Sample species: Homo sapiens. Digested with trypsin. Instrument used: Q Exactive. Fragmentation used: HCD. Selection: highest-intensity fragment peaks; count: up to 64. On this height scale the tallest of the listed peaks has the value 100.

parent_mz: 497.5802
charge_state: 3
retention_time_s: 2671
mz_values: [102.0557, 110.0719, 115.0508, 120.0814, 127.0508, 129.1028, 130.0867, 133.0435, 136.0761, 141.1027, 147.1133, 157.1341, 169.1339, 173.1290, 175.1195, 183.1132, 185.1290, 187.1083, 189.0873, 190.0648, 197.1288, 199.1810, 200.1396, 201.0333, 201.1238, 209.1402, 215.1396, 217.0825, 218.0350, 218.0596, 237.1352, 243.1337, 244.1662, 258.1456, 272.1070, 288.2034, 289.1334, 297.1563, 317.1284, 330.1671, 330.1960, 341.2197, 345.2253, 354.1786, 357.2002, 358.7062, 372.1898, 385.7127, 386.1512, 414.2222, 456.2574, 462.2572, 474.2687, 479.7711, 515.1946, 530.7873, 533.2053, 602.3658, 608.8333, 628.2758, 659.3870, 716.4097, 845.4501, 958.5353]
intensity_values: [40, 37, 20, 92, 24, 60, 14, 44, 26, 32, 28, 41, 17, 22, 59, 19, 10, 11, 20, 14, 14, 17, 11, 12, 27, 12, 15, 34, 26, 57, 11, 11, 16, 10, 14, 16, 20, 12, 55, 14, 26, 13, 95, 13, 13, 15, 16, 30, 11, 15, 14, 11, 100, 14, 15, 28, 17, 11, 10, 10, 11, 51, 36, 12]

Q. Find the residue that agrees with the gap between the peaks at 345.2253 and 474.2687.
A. Observed difference: 129.0434. Matching residue: glutamate (E). Residue mass: 129.0426.

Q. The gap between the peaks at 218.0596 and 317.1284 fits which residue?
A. Subtraction gives 99.0688, which matches the residue mass of valine (V) (99.0684).

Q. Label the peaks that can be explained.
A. 474.2687 y4 | 345.2253 y3 | 175.1195 y1 | 218.0596 b2 | 317.1284 b3 | 716.4097 y5 | 133.0435 a1 | 102.0557 imm E | 845.4501 y6 | 217.0825 internal-SE | 289.1334 a3 | 189.0873 internal-SE-CO | 533.2053 b5 | 288.2034 y2 | 372.1898 internal-EK[GG] | 414.2222 y6-H2O++ | 358.7062 y5++ | 515.1946 b5-H2O | 215.1396 internal-EL-CO | 330.1671 internal-SEL | 456.2574 y4-H2O | 190.0648 a2 | 479.7711 y7++ | 354.1786 internal-EK[GG]-H2O | 958.5353 y7 | 243.1337 internal-EL | 187.1083 internal-VS | 386.1512 b4-H2O | 628.2758 b6-H2O

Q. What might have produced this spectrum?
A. C[Carbamidomethyl]GVSELEK[GG]EGLR (99%)

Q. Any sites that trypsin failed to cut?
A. No, none.